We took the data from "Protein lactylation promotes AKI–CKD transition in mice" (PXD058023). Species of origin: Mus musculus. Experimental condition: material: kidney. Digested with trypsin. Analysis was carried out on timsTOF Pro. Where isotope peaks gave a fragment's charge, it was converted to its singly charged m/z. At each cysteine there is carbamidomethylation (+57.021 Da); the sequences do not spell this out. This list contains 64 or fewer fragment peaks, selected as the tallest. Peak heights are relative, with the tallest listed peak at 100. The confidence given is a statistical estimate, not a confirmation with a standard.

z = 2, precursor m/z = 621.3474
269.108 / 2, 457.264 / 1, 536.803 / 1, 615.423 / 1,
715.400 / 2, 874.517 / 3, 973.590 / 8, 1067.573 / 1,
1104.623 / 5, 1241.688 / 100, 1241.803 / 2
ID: HMVMQK[hydroxyisobutyryl]LLR
Estimated confidence: strong
Modified residues: hydroxyisobutyrylation on K6; Elemental formula: C54H96N16O13S2; Monoisotopic mass: 1240.6784 Da; Precursor error: +1.5 ppm; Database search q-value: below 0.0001; Protein match: Poly(U)-binding-splicing factor PUF60 (Puf60, Q3UEB3); Precursor neutral mass: 1240.680 Da; Order not shown by the fragments: M4-Q5, K6-L8
Peak labels: b(2) = 269.108; y(4) = 615.423; y(6) = 874.517; y(7) = 973.590; b(8) = 1067.573; y(8) = 1104.623; p = 1241.688